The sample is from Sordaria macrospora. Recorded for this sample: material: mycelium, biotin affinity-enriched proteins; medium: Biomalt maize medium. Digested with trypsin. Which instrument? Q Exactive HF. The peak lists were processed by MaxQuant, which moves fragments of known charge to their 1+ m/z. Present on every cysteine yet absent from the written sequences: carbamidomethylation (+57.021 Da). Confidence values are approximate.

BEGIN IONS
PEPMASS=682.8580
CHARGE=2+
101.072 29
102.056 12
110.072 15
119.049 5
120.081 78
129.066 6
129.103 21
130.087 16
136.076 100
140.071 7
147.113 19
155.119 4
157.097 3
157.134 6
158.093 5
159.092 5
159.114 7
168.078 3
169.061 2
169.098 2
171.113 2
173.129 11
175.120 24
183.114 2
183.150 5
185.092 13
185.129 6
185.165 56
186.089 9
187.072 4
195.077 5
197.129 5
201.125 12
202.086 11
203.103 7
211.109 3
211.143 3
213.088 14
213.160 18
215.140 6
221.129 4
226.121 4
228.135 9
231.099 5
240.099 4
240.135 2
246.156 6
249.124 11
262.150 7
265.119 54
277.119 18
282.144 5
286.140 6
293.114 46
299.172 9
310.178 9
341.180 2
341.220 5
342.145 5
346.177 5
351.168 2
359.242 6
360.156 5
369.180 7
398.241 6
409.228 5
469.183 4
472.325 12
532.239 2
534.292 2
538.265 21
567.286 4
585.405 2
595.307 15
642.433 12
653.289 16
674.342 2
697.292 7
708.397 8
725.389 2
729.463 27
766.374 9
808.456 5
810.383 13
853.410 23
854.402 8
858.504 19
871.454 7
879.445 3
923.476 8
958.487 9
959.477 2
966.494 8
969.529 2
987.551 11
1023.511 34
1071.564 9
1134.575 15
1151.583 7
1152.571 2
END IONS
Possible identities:
* ETFEESGILLAR (confident, 99%)
Chemical formula: C60H97N15O21
Calculated mass: 1363.6983 Da
Precursor mass error: +2.3 ppm
Matched intensity: 22%
Backbone bonds with an ion: 10 of 11
Source protein: Nudix hydrolase domain-containing protein (SMACR_04911, A0A8S8ZLJ3)
Position in protein: 168-179
Taxon: Sordaria macrospora
Precursor neutral mass: 1363.701 Da
Marked peaks: 102.056 = a1, 120.081 = imm F, 158.093 = y1-NH3, 175.120 = y1, 203.103 = a2, 213.088 = b2-H2O, 231.099 = b2, 246.156 = y2, 359.242 = y3, 360.156 = b3-H2O, 472.325 = y4, 585.405 = y5, 642.433 = y6, 674.342 = parent-NH3++, 729.463 = y7, 858.504 = y8, 969.529 = y9-H2O, 987.551 = y9